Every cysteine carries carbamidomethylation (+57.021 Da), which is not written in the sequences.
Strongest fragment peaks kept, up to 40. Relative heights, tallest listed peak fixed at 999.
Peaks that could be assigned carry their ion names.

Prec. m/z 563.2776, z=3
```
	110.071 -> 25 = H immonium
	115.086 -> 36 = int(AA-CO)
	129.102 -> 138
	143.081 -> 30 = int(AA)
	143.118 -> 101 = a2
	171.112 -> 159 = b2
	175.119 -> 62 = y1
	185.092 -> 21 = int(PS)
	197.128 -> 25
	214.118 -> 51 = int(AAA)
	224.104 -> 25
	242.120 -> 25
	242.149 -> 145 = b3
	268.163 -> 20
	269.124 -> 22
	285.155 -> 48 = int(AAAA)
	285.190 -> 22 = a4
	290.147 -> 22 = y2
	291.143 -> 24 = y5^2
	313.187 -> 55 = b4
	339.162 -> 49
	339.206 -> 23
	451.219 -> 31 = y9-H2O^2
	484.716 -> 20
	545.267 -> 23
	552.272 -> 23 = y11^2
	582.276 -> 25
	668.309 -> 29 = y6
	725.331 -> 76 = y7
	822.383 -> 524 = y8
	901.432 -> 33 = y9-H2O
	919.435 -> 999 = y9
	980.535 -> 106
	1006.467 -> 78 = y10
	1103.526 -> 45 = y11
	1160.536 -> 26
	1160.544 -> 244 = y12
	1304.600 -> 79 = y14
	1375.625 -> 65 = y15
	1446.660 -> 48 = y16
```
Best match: VAAAAGSGPSPPGSPGHDR
How sure: 0.99
Modified residues: none | Bond coverage: 14 of 18 | Neutral mass: 1686.811 Da | Residues the ladder does not order: V1-A2, G6-S7, P15-H17

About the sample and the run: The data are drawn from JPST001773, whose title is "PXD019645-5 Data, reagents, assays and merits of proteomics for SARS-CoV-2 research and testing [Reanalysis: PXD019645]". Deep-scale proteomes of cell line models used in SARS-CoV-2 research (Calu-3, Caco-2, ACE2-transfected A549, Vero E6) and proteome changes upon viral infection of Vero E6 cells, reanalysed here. Digestion protease: trypsin. Mass spectrometer used: Orbitrap Fusion Lumos.